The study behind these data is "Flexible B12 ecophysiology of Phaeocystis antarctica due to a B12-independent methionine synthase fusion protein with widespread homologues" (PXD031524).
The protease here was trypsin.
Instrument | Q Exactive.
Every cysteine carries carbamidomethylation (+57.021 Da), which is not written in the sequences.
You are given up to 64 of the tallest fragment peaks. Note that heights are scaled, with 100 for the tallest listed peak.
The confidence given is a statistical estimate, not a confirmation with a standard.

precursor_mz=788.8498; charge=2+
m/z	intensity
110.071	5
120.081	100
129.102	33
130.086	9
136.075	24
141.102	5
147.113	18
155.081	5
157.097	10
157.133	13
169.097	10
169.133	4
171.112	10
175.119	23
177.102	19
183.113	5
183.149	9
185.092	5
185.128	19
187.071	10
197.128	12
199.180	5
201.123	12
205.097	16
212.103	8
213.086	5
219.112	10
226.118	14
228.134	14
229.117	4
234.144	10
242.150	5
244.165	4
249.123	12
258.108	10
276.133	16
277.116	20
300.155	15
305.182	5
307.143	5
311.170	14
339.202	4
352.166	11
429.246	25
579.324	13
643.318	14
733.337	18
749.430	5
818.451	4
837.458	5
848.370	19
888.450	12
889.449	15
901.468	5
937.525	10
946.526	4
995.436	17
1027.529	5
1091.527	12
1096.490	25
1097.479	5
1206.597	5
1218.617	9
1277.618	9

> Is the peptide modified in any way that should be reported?
No, nothing to report.

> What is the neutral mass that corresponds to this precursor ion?
Subtract 1.00728 from the m/z and multiply the result by 2: 1575.685 Da.

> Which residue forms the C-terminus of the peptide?
Lysine (K).

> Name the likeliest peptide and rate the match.
GFFETFDGENQASK (99%)

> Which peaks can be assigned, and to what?
147.11  y1
234.14  y2
305.18  y3
733.34  y7
848.37  y8
995.44  y9
1096.49  y10
205.10  b2
352.17  b3
129.10  y1-H2O
130.09  y1-NH3
177.10  a2
120.08  F immonium

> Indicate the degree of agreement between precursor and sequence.
Error +0.6 ppm vs. calculated m/z 788.8494.

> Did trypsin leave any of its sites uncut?
There are none.

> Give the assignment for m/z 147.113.
m/z 147.113: y1, the last residue (K), charge 1+.

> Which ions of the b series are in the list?
b2 and b3.